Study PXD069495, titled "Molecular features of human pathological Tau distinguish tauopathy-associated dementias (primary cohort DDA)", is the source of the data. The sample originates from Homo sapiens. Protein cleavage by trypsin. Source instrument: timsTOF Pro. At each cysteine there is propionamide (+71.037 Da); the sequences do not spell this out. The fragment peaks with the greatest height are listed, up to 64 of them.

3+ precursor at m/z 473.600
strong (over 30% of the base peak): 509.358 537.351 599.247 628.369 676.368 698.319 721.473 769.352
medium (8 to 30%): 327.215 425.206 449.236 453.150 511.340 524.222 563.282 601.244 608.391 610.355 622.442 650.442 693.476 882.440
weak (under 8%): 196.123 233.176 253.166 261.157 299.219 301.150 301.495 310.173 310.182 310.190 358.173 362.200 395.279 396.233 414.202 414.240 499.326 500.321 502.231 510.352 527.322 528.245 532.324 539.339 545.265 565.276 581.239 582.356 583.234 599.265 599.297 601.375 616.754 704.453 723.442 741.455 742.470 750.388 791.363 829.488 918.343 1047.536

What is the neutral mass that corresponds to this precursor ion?
First m/z − 1.00728, then × 3: 1417.778 Da.

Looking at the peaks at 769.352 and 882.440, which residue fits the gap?
Gap 113.088: leucine or isoleucine (L/I), residue mass 113.084.

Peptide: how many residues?
Its length is 12 residues.

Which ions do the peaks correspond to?
310.173 -> y(2) +YK, 425.206 -> y(3) +D, 599.247 -> y(4) +C, 698.319 -> y(5) +V, 769.352 -> y(6) +A, 882.440 -> y(7) +L, 327.215 -> b(3) +GRL, 537.351 -> b(5) +PL, 650.442 -> b(6) +L, 721.473 -> b(7) +A, 581.239 -> y(4)-H2O, 310.190 -> b(3)-NH3, 704.453 -> b(7)-NH3, 299.219 -> a(3), 509.358 -> a(5), 622.442 -> a(6), 693.476 -> a(7)

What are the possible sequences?
GRLPLLAVCDYK (0.99)

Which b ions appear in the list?
b3, b5, b6 and b7.